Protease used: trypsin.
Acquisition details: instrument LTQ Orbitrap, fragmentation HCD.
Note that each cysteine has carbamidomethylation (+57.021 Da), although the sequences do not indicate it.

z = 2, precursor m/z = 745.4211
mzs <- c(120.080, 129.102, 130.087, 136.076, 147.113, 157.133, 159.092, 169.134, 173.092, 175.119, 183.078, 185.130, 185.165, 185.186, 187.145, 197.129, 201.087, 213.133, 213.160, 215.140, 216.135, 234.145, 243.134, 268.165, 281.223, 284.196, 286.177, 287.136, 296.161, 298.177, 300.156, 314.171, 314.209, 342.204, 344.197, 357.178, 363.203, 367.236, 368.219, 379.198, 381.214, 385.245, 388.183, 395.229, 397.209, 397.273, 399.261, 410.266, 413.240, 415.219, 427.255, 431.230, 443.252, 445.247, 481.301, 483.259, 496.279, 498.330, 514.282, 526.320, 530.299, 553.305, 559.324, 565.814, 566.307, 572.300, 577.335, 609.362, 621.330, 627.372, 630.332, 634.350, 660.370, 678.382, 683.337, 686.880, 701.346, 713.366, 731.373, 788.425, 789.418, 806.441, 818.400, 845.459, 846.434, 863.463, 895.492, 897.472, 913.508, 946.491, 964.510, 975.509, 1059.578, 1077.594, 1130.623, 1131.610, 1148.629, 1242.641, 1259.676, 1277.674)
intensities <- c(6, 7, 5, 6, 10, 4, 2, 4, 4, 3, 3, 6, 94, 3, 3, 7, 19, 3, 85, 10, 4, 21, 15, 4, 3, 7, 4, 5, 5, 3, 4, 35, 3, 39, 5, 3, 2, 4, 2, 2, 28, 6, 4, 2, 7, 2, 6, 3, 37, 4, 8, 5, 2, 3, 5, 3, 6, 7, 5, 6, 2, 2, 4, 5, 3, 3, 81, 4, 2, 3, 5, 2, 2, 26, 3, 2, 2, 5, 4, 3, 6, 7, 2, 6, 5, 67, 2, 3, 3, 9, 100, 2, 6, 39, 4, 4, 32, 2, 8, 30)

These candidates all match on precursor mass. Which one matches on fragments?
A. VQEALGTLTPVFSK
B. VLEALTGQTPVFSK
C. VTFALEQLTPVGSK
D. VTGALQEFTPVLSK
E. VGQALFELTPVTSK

VLEALTGQTPVFSK, listed as B.

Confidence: 0.99
Fragment matches:
- 120.080: imm. F
- 129.102: y1-18
- 130.087: y1-17
- 147.113: y1
- 157.133: int(AL-28)
- 169.134: int(PV-28)
- 173.092: int(EA-28)
- 183.078: int(EA-18)
- 185.130: int(AL)
- 185.165: a2
- 187.145: int(LT-28)
- 197.129: int(PV)
- 201.087: int(EA)
- 213.160: b2
- 215.140: int(LT)
- 216.135: y2-18
- 234.145: y2
- 243.134: int(LE)
- 268.165: int(ALT-18)
- 286.177: int(ALT)
- 287.136: int(TGQ)
- 296.161: int(LEA-18)
- 298.177: int(TPV)
- 314.171: int(LEA)
- 314.209: a3
- 342.204: b3
- 344.197: int(PVF)
- 363.203: y3-18
- 381.214: y3
- 385.245: a4
- 388.183: int(TGQT)
- 395.229: b4-18
- 413.240: b4
- 415.219: int(EALT)
- 427.255: int(LEAL)
- 431.230: int(PVFS)
- 445.247: int(TPVF)
- 498.330: a5
- 526.320: b5
- 530.299: y10-18^2+
- 559.324: y5-18
- 565.814: y11-18^2+
- 566.307: y11-17^2+
- 577.335: y5
- 609.362: b6-18
- 627.372: b6
- 630.332: y12-18^2+
- 660.370: y6-18
- 678.382: y6
- 686.880: y13-18^2+
- 788.425: y7-18
- 789.418: y7-17
- 806.441: y7
- 845.459: y8-18
- 846.434: y8-17
- 863.463: y8
- 895.492: b9-18
- 913.508: b9
- 946.491: y9-18
- 964.510: y9
- 1059.578: y10-18
- 1077.594: y10
- 1130.623: y11-18
- 1131.610: y11-17
- 1148.629: y11
- 1277.674: y12